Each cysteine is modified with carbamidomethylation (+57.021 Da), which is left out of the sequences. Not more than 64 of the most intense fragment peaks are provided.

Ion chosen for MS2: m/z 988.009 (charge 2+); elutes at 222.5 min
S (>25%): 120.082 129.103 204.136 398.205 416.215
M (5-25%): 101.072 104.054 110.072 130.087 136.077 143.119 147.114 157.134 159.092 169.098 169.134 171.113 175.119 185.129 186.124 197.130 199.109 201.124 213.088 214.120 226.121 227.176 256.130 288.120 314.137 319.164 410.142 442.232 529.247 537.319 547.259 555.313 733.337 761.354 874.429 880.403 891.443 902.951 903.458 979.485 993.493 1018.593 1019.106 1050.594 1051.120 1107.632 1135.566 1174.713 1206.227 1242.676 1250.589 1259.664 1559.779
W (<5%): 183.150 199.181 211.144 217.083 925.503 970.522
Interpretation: GLPTDKIDAALFWMPN(+0.98)GK, probability 99%
Modifications: deamidation on N16
Elemental formula: C91H139N21O26S
Bond coverage: 11 of 17
Stretches of unproven order: G1-L2, P3-I7
What each peak is: y4 at 416.215, y1-18 at 129.103, imm(F) at 120.082, y4-18 at 398.205, y2 at 204.136, imm(W) at 159.092, y3 at 319.164, y1 at 147.114, y1-17 at 130.087, y5 at 547.259, PTDK internal at 442.232, y16^2 iso1 at 903.458, y11 at 1250.589, PTD internal at 314.137, y6 at 733.337, PN(+0.98) internal at 213.088, p-17^2 at 979.485, AL-28 internal at 157.134, y7 at 880.403, a2 at 143.119, y16^2 at 902.951, b12 at 1242.676, y8 at 993.493, b2 at 171.113, b14 at 1559.779, PTDKI internal at 555.313, y2-18 at 186.124, imm(M) at 104.054, PT internal at 199.109, y10 at 1135.566, AL internal at 185.129, LP-28 internal at 183.150, LP internal at 211.144, TD internal at 217.083

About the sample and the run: Sample origin: Homo sapiens. Experimental condition: material: cell line; strain: IOSE397. Digestion of the proteins employed trypsin. Fragmentation by HCD.